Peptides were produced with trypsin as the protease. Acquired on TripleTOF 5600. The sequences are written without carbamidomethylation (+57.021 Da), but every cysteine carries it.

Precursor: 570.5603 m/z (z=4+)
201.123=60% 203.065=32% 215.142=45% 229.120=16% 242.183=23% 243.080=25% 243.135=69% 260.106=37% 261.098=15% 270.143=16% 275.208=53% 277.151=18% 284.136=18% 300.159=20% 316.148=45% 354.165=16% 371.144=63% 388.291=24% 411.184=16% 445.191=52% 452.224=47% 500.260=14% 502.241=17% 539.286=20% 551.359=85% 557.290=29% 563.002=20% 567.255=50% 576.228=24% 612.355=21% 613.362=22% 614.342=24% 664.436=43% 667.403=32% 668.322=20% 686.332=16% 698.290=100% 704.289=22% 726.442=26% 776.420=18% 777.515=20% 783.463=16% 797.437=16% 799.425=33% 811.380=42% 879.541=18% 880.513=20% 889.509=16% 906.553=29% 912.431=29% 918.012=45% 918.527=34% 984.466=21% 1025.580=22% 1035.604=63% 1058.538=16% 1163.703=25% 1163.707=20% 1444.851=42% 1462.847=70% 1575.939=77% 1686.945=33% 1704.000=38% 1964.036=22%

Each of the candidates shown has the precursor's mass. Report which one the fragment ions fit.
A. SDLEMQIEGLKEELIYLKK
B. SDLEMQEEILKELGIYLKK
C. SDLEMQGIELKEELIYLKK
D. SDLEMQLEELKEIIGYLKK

SDLEMQIEGLKEELIYLKK, option A.

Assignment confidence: 0.99
Explained peaks: 551.36 [y4], 1575.94 [y13], 1462.85 [y12], 243.14 [LE internal], 1035.60 [y8], 201.12 [DL-CO internal], 275.21 [y2], 445.19 [b4], 316.15 [b3], 918.01 [y15++], 664.44 [y5], 1444.85 [y12-H2O], 1704.00 [y14], 260.11 [MQ internal], 1686.95 [y14-NH3], 203.07 [b2], 667.40 [y11++], 906.55 [y7], 1163.70 [y9], 388.29 [y3], 576.23 [b5], 704.29 [b6], 612.36 [y15+++], 777.52 [y6], 229.12 [DL internal], 1058.54 [b18-NH3++]